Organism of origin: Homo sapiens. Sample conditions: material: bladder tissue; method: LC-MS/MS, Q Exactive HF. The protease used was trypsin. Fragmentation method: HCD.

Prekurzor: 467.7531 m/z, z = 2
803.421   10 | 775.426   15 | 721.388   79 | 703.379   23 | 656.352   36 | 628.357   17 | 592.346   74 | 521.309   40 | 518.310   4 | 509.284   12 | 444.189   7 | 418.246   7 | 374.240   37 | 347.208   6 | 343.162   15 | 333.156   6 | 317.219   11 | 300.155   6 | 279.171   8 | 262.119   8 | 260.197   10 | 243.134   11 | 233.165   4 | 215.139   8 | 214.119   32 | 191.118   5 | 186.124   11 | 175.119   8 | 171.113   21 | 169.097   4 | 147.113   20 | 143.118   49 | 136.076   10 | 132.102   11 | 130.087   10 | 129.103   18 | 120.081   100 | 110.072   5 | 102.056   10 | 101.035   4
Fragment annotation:
  147.11 y1 +K
  260.20 y2 +L
  317.22 y3 +G
  374.24 y4 +G
  521.31 y5 +F
  592.35 y6 +A
  721.39 y7 +E
  101.04 b1 +(+43.01)-G
  214.12 b2 +L
  343.16 b3 +E
  129.10 y1-H2O
  130.09 y1-NH3
  703.38 y7-H2O
  186.12 a2
  143.12 int GL-CO
  171.11 int GL
  215.14 int LE-CO
  243.13 int LE
  262.12 int FGG
  333.16 int AFGG
  102.06 E immonium
  120.08 F immonium
Sequence: (+43.01)-GLEAFGGLK (99%)
Modifications: carbamylation on the N-terminus
Chemical formula: C42H67N11O13
Theoretical neutral mass: 933.4920 Da
Bond coverage: 8 of 8
Neutral mass: 933.492 Da
Residues whose order the peaks leave open: none